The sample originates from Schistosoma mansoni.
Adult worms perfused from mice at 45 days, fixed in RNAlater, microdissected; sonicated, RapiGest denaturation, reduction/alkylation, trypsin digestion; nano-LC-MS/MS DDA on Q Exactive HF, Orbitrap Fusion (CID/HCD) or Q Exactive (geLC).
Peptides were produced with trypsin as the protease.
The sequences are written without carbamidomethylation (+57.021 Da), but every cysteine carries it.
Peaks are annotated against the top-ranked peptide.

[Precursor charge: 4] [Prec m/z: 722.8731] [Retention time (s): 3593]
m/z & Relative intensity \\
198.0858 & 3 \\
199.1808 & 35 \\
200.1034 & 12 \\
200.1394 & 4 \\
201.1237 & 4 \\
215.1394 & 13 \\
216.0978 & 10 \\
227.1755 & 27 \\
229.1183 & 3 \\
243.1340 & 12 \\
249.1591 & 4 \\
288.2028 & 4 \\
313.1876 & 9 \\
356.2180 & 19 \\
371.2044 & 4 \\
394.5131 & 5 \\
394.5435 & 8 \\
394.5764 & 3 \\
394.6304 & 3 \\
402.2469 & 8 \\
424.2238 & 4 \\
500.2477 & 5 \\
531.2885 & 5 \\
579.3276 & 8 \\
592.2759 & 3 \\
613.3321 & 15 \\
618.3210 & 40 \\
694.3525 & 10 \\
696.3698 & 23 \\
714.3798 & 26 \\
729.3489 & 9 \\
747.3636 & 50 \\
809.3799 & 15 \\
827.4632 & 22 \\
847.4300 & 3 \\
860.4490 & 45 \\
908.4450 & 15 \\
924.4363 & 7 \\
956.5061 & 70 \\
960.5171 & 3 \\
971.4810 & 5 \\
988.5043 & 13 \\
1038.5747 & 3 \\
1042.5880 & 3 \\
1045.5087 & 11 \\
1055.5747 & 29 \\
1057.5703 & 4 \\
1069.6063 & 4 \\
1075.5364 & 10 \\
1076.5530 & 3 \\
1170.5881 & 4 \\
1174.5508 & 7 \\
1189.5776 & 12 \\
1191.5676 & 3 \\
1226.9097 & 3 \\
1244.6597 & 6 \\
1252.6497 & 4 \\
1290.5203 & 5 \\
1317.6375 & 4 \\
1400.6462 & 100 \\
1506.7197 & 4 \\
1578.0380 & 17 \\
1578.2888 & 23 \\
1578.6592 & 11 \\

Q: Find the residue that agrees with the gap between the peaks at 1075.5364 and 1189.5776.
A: With a residue mass of 114.0429, asparagine (N) matches the gap of 114.0412.

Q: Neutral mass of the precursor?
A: The expression (m/z − 1.00728) × 4 evaluates to 2887.463 Da.

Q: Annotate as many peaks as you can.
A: {"198.09": "internal NT-H2O", "201.12": "internal EV-CO", "215.14": "internal LT", "216.10": "internal NT", "229.12": "internal EV", "243.13": "internal EL", "288.20": "y2", "371.20": "b3", "402.25": "y3", "500.25": "b4", "531.29": "y4", "613.33": "b5", "618.32": "y5", "696.37": "b6-H2O", "714.38": "b6", "729.35": "y6-H2O", "747.36": "y6", "827.46": "b7", "860.45": "y7", "908.45": "y16-H2O++", "956.51": "b8", "971.48": "y8-NH3", "988.50": "y8", "1055.57": "b9", "1075.54": "y9", "1170.59": "b21-H2O++", "1189.58": "y10", "1252.65": "b11-H2O", "1317.64": "y11"}

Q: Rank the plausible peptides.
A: {"RVDELTIEVNTLTSQNSQLESENLR": "firm, 99%"}
Further peaks fit a co-eluting peptide: LLELAQVPEEHVDDFASVR (3+, m/z 723.04): b2 227.18, b3 356.22, y5 579.33, y6 694.35, y7 809.38, y9 1045.51, y10 1174.55, y12 1400.65